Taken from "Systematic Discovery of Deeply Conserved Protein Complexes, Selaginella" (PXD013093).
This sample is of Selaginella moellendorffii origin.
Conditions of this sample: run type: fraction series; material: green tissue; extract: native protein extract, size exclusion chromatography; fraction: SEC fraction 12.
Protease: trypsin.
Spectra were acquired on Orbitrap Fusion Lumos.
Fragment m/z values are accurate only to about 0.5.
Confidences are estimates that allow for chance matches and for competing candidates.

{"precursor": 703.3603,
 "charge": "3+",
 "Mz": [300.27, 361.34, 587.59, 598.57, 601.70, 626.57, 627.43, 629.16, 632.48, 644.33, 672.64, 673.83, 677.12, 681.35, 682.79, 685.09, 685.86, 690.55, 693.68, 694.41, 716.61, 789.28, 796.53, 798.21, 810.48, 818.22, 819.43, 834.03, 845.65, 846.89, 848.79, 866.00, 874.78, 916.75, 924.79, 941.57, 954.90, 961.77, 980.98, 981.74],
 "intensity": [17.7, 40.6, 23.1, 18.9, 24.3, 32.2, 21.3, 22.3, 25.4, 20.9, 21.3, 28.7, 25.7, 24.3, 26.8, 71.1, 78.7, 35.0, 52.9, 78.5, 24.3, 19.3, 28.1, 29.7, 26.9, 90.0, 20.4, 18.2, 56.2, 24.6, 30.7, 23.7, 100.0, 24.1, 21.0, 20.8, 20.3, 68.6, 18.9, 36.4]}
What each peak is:
- 300.27: b3
- 361.34: y3
- 587.59: y5
- 632.48: b12^2+
- 716.61: y6
- 798.21: y14^2+
- 818.22: b15^2+
- 845.65: y7
- 848.79: y15^2+
- 874.78: b16^2+
- 916.75: y8
- 961.77: y17^2+
- 981.74: b18^2+
Proposed peptides:
#1 SVLITEEGYEAAEEILDVK (confidence 0.99)
Formula: C93H150N20O35; Calculated monoisotopic mass: 2107.0572 Da; Error: +0.9 ppm; Bonds covered: 11 of 18; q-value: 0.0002; Precursor neutral mass: 2107.059 Da